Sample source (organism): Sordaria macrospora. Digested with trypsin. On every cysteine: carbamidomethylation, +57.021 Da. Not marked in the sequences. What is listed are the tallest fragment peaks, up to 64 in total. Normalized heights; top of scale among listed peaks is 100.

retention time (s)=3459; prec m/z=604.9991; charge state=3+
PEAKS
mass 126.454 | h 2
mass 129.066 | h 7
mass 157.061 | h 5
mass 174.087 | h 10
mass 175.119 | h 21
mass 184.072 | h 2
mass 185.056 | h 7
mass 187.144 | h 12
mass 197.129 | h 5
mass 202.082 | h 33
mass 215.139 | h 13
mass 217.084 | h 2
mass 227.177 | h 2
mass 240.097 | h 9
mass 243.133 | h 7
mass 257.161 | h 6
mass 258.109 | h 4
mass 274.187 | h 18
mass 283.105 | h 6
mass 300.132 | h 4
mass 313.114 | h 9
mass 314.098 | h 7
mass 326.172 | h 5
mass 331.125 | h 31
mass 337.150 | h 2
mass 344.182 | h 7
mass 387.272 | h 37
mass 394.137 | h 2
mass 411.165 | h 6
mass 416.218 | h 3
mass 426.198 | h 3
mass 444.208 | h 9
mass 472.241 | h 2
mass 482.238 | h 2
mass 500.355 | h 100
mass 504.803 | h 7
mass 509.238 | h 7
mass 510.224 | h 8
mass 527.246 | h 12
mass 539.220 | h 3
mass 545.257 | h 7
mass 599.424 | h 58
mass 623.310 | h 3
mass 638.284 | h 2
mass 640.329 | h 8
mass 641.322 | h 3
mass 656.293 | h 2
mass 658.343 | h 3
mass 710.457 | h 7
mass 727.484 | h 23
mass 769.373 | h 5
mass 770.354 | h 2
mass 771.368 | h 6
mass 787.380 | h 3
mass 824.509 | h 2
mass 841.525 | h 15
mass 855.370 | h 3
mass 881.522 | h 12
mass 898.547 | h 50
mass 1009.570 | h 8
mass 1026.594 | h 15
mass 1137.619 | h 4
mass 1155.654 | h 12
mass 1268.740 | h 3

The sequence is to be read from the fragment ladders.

Precursor m/z 604.9991, charge 3+, neutral mass 1811.975 Da.

y ladder (C-terminus first), start = water + proton (19.018):
y1 175.119: +156.101 = R
y2 274.187: +99.068 = V
y3 387.272: +113.085 = L/I
y4 500.355: +113.083 = L/I
y5 599.424: +99.069 = V
y6 727.484: +128.060 = Q
y7 841.525: +114.041 = N
y8 898.547: +57.022 = G
y9 1026.594: +128.047 = Q
y10 1155.654: +129.060 = E
y11 1268.740: +113.086 = L/I
Beyond the last y ion, up to the whole peptide (MH+): 544.24 = residues not identified by this step

The b ladder begins at 1.007 (a proton) and is read from the N-terminus:
b2 202.082: +201.075 = a mass that would fit N + S
b3 331.125: +129.043 = E
b4 444.208: +113.083 = L/I
b5 545.257: +101.049 = T
b6 658.343: +113.086 = L/I
b7 787.380: +129.037 = E

Reading, N- to C-terminus: (201.075 Da)ELTLEQGNQVLLVR (unresolved stretches are given as masses). L is written for L/I.

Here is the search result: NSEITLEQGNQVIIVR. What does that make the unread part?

Gap 201.075 -> NS (201.075)
Calculated mass 1811.974 Da; observed 1811.975 Da.

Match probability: 0.99
Fragment assignments: 175.119 = y1 | 274.187 = y2 | 387.272 = y3 | 500.355 = y4 | 599.424 = y5 | 727.484 = y6 | 841.525 = y7 | 898.547 = y8 | 1026.594 = y9 | 1155.654 = y10 | 1268.740 = y11 | 202.082 = b2 | 331.125 = b3 | 444.208 = b4 | 545.257 = b5 | 658.343 = b6 | 787.380 = b7 | 257.161 = y2-17 | 710.457 = y6-17 | 881.522 = y8-17 | 1009.570 = y9-17 | 184.072 = b2-18 | 185.056 = b2-17 | 313.114 = b3-18 | 314.098 = b3-17 | 426.198 = b4-18 | 527.246 = b5-18 | 640.329 = b6-18 | 769.373 = b7-18 | 770.354 = b7-17 | 174.087 = a2 | 187.144 = int(IT-28) | 197.129 = int(IT-18) | 215.139 = int(IT) | 217.084 = int(SE) | 227.177 = int(II) | 240.097 = int(EQ-18) | 243.133 = int(EI) | 258.109 = int(EQ) | 300.132 = int(QGN) | 326.172 = int(EIT-18) | 344.182 = int(EIT) | 472.241 = int(TLEQ)